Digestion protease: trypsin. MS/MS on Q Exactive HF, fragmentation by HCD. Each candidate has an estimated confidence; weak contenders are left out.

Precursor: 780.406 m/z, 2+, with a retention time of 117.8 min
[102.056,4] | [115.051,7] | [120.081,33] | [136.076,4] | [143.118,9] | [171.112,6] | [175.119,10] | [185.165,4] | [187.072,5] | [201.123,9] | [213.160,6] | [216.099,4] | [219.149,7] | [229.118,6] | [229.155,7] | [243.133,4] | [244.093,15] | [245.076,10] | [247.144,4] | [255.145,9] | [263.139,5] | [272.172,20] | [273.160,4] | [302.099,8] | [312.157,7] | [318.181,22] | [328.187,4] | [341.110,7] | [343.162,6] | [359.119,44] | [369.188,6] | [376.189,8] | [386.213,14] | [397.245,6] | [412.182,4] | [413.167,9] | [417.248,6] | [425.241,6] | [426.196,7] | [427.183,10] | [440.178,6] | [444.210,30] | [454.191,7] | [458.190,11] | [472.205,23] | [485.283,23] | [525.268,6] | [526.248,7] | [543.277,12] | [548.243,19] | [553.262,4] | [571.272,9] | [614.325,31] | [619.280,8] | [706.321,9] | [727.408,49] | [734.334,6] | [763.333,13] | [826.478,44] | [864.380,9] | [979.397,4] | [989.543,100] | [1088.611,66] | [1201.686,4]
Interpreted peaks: 102.056 = imm E | 115.051 = b2 | 136.076 = imm Y | 175.119 = y1 | 185.165 = internal IV-CO | 187.072 = internal GE | 201.123 = internal DI-CO | 213.160 = internal IV | 216.099 = a3 | 229.118 = internal DI | 243.133 = internal LE | 244.093 = b3 | 245.076 = internal ED | 255.145 = y2-NH3 | 263.139 = internal VY | 272.172 = y2 | 302.099 = internal GED | 328.187 = internal DIV | 341.110 = b4-H2O | 343.162 = internal EVN | 359.119 = b4 | 369.188 = y3-NH3 | 386.213 = y3 | 444.210 = a5 | 454.191 = b5-H2O | 472.205 = b5 | 485.283 = y4 | 543.277 = a6 | 553.262 = b6-H2O | 571.272 = b6 | 614.325 = y5 | 727.408 = y6 | 734.334 = b7 | 826.478 = y7 | 989.543 = y8 | 1088.611 = y9 | 1201.686 = y10
Potential peptides:
- GGEDIVYVLEVNPR, firm
Chemical formula: C69H110N18O23
Calculated mass: 1558.7991 Da
Cleavages seen: 12 of 13
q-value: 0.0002
Precursor neutral mass: 1558.797 Da
Residues whose order the peaks leave open: none